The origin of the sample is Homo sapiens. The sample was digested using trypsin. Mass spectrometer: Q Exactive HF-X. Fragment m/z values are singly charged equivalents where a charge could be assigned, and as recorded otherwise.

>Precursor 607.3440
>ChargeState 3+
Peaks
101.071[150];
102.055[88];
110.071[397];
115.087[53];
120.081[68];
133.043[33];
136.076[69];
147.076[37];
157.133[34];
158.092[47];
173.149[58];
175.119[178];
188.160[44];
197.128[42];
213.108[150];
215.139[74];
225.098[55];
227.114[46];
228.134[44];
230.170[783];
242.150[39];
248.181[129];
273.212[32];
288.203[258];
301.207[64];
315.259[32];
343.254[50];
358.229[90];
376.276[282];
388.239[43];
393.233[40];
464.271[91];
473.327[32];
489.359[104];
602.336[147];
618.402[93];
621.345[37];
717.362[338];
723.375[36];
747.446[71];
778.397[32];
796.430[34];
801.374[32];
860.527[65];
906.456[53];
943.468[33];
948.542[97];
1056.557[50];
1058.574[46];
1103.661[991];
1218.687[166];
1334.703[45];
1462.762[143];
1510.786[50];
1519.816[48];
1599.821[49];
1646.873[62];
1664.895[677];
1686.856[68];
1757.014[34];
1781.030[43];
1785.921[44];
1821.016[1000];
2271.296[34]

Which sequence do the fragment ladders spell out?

Precursor m/z 607.3440 at 3+ works out to 1819.010 Da neutral mass.

y series, C-terminal end first, starting from the mass of water plus a proton (19.018):
y1 376.276: +357.258 = K(+229.16)
y2 489.359: +113.083 = L/I
y3 618.402: +129.043 = E
y4 747.446: +129.044 = E
y5 860.527: +113.081 = L/I
y7 1103.661: +243.134 = a gap consistent with R + S
y8 1218.687: +115.026 = D
y? 1519.816: +301.129 = residues left unassigned
From the end of the y ladder to the whole peptide (MH+): 300.20 = A with the terminal +229.16

b series, N-terminal end first, starting from the mass of a proton (1.007):
b1 301.207: +300.200 = A with the terminal +229.16
b2 388.239: +87.032 = S
b4 602.336: +214.097 = a gap consistent with D + V
b5 717.362: +115.026 = D

Together the steps give [TMT6plex]-AS[214.097]D[243.134]LEELK[TMT6plex], with each open stretch written as its mass. Mass does not tell L from I, so L stands for either.

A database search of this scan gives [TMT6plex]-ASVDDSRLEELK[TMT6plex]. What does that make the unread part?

VD weighs 214.095, for the gap of 214.097.
SR weighs 243.133, for the gap of 243.134.
The peptide's calculated mass is 1819.009 Da.

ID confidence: secure
Peak assignments: 102.055 immonium E, 230.170 intact tag, 273.212 a1+, 301.207 b1+, 376.276 y1+, 388.239 b2+, 489.359 y2+, 602.336 b4+, 618.402 y3+, 717.362 b5+, 747.446 y4+, 860.527 y5+, 943.468 b7-NH3+, 1056.557 b8-NH3+, 1103.661 y7+, 1218.687 y8+, 1519.816 y11+